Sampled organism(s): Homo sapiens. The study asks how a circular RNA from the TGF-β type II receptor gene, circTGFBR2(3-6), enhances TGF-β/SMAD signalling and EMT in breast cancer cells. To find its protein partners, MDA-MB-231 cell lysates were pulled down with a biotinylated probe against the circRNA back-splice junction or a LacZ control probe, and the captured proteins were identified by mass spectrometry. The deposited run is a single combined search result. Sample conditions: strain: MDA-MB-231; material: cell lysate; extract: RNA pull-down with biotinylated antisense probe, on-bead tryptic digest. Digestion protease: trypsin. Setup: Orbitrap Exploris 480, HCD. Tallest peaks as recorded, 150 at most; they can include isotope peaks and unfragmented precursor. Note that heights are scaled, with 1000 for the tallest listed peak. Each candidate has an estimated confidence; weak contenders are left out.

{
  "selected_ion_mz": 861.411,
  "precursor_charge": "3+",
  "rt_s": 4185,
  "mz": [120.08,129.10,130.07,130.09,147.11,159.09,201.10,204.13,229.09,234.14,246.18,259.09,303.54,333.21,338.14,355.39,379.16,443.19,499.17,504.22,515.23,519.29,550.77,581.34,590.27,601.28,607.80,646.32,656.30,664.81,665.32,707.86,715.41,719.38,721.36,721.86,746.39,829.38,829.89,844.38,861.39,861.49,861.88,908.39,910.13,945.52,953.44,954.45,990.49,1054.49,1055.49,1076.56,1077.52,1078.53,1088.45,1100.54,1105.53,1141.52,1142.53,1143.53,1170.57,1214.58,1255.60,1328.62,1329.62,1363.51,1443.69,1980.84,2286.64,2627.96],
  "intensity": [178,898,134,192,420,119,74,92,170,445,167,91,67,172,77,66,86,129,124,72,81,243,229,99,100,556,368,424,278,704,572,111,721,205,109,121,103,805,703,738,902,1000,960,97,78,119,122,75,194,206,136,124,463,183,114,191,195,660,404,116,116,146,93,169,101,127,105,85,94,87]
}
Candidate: IKETHFDTQNNISTM[Oxidation]SAEWVSK - 99%
PTMs: oxidation on M15; Molecular formula: C111H172N30O39S; Calculated monoisotopic mass: 2581.2119 Da; Intensity explained: 46%; Cleavages seen: 11 of 21; Source protein: ATP-dependent DNA/RNA helicase DHX36 (DHX36, Q9H2U1); Location: 572-593; Organism: Homo sapiens; Precursor neutral mass: 2581.211 Da; Order taken from the database: I1-Q9, M15-S16, A17-E18
What each peak is: 120.08 immonium F, 129.10 y1-18, 130.09 y1-17, 147.11 y1, 159.09 immonium W, 234.14 y2, 333.21 y3, 515.23 internal-ETHF, 519.29 y4, 550.77 b9^2+, 607.80 b10^2+, 656.30 b11-17^2+, 664.81 b11^2+, 665.32 b11^2+ isotope, 719.38 y6, 721.36 b12^2+, 721.86 b12^2+ isotope, 953.44 y8, 990.49 y9-64, 1054.49 y9, 1055.49 y9 isotope, 1077.52 y10-64, 1078.53 y10-64 isotope, 1100.54 b9, 1141.52 y10, 1142.53 y10 isotope, 1143.53 y10 2nd isotope, 1214.58 b10, 1328.62 b11, 1329.62 b11 isotope